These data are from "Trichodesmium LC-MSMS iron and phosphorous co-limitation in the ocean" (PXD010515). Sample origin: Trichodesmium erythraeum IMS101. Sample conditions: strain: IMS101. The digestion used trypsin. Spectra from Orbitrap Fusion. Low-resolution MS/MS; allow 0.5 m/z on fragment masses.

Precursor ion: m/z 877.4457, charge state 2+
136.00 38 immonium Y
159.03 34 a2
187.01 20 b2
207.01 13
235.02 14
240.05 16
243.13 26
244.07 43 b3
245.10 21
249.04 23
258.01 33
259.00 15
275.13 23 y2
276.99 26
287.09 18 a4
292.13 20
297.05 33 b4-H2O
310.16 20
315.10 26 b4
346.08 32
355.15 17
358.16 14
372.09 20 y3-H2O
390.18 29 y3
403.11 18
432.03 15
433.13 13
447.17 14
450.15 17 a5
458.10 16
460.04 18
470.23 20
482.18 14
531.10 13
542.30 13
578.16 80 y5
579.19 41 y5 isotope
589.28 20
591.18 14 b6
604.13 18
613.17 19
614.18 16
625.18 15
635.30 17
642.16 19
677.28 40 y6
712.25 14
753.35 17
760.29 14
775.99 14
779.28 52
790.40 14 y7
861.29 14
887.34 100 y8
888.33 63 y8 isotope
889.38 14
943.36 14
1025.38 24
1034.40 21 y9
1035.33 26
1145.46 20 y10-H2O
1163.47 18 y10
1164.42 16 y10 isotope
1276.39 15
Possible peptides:
- SVGAYLEFPIVGMDQK, 0.99
Modified residues: none
Error: +0.7 ppm
Share of listed intensity explained: 48%
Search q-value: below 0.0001
Source protein: Leucine--tRNA ligase (leuS, Q114V5)
Organism: Trichodesmium erythraeum